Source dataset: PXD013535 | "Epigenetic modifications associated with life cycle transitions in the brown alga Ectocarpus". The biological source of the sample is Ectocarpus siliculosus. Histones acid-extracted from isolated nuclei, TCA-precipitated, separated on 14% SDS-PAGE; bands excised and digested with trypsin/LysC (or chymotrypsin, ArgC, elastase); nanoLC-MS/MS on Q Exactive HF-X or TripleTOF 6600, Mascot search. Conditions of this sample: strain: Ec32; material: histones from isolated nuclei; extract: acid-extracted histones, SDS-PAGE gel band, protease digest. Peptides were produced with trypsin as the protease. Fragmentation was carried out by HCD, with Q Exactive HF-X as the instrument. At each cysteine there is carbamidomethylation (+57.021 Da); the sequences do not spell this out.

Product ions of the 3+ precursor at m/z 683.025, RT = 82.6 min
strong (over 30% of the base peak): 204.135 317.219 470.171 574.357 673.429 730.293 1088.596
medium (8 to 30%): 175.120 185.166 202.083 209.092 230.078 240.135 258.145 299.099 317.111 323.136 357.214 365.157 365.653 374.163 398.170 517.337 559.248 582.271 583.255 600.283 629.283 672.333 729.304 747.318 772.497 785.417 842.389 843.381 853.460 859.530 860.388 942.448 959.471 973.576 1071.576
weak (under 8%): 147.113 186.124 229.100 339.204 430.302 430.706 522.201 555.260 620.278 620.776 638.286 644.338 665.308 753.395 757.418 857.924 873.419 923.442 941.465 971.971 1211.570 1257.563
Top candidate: QPGGM[Oxidation]LM[Oxidation]LVDNSVVGSIIGK
Posterior probability: 0.99
Calculated mass: 2046.0489 Da
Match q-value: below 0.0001
From protein: K Homology domain-containing protein (Esi_0037_0044, D8LLL1)
Precursor neutral mass: 2046.053 Da
Ions assigned: y1 = 147.113; y2-H2O = 186.124; int. NS = 202.083; y2 = 204.135; b2-NH3 = 209.092; int. DN = 230.078; int. GSI-H2O = 240.135; int. GSI = 258.145; int. DNS-H2O = 299.099; int. DNS = 317.111; y3 = 317.219; b4-NH3 = 323.136; int. VGSI = 357.214; y4 = 430.302; b5-NH3 = 470.171; y5 = 517.337; y6 = 574.357; b6-H2O = 582.271; b6-NH3 = 583.255; b6 = 600.283; y7 = 673.429; b7-H2O = 729.304; b7-NH3 = 730.293; b7 = 747.318; y8 = 772.497; b8-H2O = 842.389; b8-NH3 = 843.381; y9 = 859.530; b9-H2O = 941.465; b9-NH3 = 942.448; b9 = 959.471; y10 = 973.576; y11-NH3 = 1071.576; y11 = 1088.596; b12-CH4SO = 1211.570; b12-H2O = 1257.563